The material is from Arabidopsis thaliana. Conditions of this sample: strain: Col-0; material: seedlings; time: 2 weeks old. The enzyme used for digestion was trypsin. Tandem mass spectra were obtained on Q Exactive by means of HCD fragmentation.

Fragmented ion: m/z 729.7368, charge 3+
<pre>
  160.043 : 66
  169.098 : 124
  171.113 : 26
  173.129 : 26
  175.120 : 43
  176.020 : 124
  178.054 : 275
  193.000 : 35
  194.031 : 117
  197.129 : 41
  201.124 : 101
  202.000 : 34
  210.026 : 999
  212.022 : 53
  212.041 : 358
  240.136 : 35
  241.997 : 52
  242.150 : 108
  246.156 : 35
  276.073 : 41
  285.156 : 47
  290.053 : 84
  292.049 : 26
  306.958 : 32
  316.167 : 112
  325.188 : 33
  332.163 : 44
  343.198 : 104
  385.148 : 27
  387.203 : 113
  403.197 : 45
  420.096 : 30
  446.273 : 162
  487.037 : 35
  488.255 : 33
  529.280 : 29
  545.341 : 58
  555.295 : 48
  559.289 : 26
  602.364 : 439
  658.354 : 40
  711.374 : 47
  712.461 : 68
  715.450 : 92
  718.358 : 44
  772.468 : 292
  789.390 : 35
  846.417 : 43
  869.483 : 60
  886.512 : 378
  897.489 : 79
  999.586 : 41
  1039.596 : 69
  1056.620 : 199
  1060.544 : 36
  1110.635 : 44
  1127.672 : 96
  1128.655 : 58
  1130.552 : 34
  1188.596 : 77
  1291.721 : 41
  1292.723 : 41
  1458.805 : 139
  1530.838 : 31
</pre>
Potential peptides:
1) AAVTPAFAPAYAGINGLGVSLAR | high
Modified residues: none
Monoisotopic mass: 2186.1848 Da
Mass error: +1.7 ppm
Backbone bonds with an ion: 16 of 22
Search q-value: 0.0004
Precursor neutral mass: 2186.189 Da
Peaks accounted for: 169.10 is int. PA, 171.11 is int. AV, 173.13 is int. VT-CO, 175.12 is y_1, 201.12 is int. VT, 240.14 is int. APA, 242.15 is b_3, 246.16 is y_2, 285.16 is int. GIN, 316.17 is int. PAF, 325.19 is b_4-H2O, 332.16 is int. PAY, 343.20 is b_4, 387.20 is int. PAFA, 403.20 is int. APAY, 446.27 is y_4, 545.34 is y_5, 555.30 is int. PAFAPA, 602.36 is y_6, 658.35 is b_7, 711.37 is b_8-H2O, 715.45 is y_7, 772.47 is y_8, 869.48 is y_9-NH3, 886.51 is y_9, 897.49 is b_10, 999.59 is y_10, 1039.60 is y_11-NH3, 1056.62 is y_11, 1060.54 is b_11, 1110.64 is y_12-NH3, 1127.67 is y_12, 1188.60 is b_13, 1458.81 is y_15